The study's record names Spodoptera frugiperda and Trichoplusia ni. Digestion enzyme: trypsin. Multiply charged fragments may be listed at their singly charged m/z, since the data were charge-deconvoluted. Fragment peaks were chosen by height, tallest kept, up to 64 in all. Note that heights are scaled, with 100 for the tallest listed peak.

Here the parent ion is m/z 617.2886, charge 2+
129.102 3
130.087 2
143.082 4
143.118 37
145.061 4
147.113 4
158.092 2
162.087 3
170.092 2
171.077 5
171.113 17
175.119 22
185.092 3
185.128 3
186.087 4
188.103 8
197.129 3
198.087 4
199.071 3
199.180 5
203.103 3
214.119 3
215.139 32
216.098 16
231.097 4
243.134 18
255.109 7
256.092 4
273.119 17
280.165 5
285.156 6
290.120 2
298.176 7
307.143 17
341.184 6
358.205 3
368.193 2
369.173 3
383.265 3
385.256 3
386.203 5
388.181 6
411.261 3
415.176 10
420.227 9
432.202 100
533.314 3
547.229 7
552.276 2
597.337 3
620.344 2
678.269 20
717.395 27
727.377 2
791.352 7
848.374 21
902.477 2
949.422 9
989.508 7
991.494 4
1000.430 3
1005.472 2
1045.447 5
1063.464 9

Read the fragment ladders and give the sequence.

The precursor m/z of 617.2886 at charge 2+ translates to a neutral mass of 1232.563 Da.

The y series goes from the C-terminus, and its starting value is water plus a proton (19.018):
y1 175.119: +156.101 = R
y3 432.202: +257.083 = a gap, perhaps C(+57.02) + P, or E + Q
y4 547.229: +115.027 = D
y5 678.269: +131.040 = M
y6 791.352: +113.083 = L/I
y7 848.374: +57.022 = G
y8 949.422: +101.048 = T
y9 1063.464: +114.042 = N
Beyond the last y ion, up to the whole peptide (MH+): 170.11 = a gap, perhaps A + V, or G + L/I

b ladder, read from the N-terminal end, beginning with a proton (1.007):
b2 171.113: +170.106 = a gap, perhaps A + V, or G + L/I
b3 285.156: +114.043 = N
b4 386.203: +101.047 = T

The steps fix <gap 170.106>NTGLMD<gap 257.083>R, where a mass stands for residues that they leave open. L = Leu or Ile.

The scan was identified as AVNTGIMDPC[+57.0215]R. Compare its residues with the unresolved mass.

AV weighs 170.106, for the gap of 170.106.
PC[+57.0215] weighs 257.083, for the gap of 257.083.
Total: 1232.564 Da calculated, 1232.563 Da from the precursor.

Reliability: 0.99
Fragment assignments: 143.118 = a2, 158.092 = y1-NH3, 171.113 = b2, 175.119 = y1, 188.103 = internal NT-CO, 198.087 = internal NT-H2O, 214.119 = internal VN, 216.098 = internal NT, 255.109 = internal NTG-H2O, 273.119 = internal NTG, 285.156 = b3, 358.205 = a4, 368.193 = b4-H2O, 369.173 = b4-NH3, 386.203 = b4, 415.176 = y3-NH3, 432.202 = y3, 547.229 = y4, 678.269 = y5, 791.352 = y6, 848.374 = y7, 949.422 = y8, 1045.447 = y9-H2O, 1063.464 = y9